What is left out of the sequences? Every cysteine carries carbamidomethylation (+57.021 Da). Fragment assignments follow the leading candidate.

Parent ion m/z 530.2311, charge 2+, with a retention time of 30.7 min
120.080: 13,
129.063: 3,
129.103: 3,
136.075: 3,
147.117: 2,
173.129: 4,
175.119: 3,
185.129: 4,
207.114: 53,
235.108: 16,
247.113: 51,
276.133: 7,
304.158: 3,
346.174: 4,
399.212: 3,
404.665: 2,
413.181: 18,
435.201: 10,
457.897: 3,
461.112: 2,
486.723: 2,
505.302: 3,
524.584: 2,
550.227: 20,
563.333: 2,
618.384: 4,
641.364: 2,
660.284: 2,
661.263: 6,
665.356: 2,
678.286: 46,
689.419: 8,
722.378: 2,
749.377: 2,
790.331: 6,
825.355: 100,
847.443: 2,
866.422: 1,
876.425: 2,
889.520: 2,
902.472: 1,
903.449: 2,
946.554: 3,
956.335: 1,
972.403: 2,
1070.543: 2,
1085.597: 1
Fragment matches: 175.119 y1 +R | 304.158 y2 +E | 435.201 y3 +M | 550.227 y4 +D | 678.286 y5 +Q | 825.355 y6 +F | 413.181 y6++ | 235.108 b2 +SF | 661.263 y5-NH3 | 404.665 y6-NH3++ | 207.114 a2 | 276.133 int FQ | 120.080 F immonium
Proposed sequence: SFFQDMER
Conf.: confident, 99%
Chemical formula: C46H66N12O15S
Calculated monoisotopic mass: 1058.4491 Da
Precursor mass error: -1.4 ppm
Bond coverage: 6 of 7
Observed mass: 1058.448 Da

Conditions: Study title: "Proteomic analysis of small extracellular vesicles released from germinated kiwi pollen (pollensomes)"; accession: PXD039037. Species: Actinidia chinensis. The sample: material: extracellular vesicles from pollen; treatment: germinated pollen; medium: germination medium (10% sucrose, boric acid, calcium nitrate). Protease for the digest: trypsin. Mass spectrometer: TripleTOF 6600.